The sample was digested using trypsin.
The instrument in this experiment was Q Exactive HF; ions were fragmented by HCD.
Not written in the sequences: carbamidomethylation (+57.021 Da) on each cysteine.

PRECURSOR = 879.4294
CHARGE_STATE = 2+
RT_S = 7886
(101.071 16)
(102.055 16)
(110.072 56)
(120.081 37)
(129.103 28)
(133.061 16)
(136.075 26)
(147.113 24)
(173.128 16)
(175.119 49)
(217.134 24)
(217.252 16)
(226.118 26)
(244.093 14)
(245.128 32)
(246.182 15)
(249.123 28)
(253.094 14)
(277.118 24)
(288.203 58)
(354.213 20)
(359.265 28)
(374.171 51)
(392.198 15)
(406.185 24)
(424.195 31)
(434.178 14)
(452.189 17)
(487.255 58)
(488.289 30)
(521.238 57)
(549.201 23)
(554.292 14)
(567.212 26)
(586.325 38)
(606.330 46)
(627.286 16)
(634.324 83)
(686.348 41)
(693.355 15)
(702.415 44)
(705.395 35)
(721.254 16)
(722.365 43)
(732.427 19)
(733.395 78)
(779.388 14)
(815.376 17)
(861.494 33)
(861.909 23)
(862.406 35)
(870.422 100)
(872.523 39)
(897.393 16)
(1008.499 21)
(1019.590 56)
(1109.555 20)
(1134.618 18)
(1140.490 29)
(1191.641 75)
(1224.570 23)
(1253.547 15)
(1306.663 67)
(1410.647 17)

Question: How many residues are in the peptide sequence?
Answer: Residues: 16.

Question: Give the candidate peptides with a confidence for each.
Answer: {"EANHDGDFGITLAELR": 0.99}

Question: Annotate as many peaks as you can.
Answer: a1 at 102.055, imm H at 110.072, imm F at 120.081, y1 at 175.119, internal-HD at 253.094, y2 at 288.203, a4 at 424.195, b4-18 at 434.178, b4 at 452.189, y4 at 488.289, b5-18 at 549.201, b5 at 567.212, y6 at 702.415, b7-18 at 721.254, y13(2+) at 722.365, y14(2+) at 779.388, parent-18(2+) at 870.422, y8 at 872.523, y9 at 1019.590, y10 at 1134.618, y11 at 1191.641, b12-17 at 1253.547, y12 at 1306.663

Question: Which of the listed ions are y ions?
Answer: y1, y2, y4, y6, y8, y9, y10, y11, y12, y13 and y14.

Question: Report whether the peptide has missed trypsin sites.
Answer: No.

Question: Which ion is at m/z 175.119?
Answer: Peak m/z 175.119 -> y1: the last residue (R), charge 1+.